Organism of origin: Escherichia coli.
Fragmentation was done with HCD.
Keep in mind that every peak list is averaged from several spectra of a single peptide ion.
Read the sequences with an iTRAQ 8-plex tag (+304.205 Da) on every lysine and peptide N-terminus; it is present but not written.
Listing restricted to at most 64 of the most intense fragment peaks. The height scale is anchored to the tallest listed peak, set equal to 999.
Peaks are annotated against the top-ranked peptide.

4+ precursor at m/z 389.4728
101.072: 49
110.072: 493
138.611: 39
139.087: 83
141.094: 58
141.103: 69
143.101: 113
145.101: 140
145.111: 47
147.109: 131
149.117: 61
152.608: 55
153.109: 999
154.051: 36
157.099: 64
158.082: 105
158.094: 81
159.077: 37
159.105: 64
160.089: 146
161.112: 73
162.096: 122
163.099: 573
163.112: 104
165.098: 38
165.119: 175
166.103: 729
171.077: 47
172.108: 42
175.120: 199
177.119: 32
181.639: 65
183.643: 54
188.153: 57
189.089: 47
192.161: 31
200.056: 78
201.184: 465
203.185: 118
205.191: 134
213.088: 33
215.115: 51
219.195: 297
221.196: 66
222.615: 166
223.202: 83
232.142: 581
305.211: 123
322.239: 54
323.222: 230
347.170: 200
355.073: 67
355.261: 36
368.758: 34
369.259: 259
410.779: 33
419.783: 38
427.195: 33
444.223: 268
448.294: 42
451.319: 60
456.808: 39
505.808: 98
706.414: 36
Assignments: 158.094 -> y1-NH3 | 175.120 -> y1 | 215.115 -> y2-NH3 | 222.615 -> y4 2+ | 232.142 -> y2 | 305.211 -> tag ion | 347.170 -> y3 | 369.259 -> b1 2+ | 410.779 -> b2-H2O 2+ | 419.783 -> b2 2+ | 427.195 -> y4-NH3 | 444.223 -> y4 | 448.294 -> b3 2+ | 505.808 -> b4 2+
Candidate: KTGN[Deamidated]TPDGR
Assignment confidence: 99%
Alternatives: nothing close
Formula: C51[13C]14H111N19[15N]2O22
Theoretical neutral mass: 1553.8623 Da
Explained intensity: 24%
Bonds covered: 8 of 8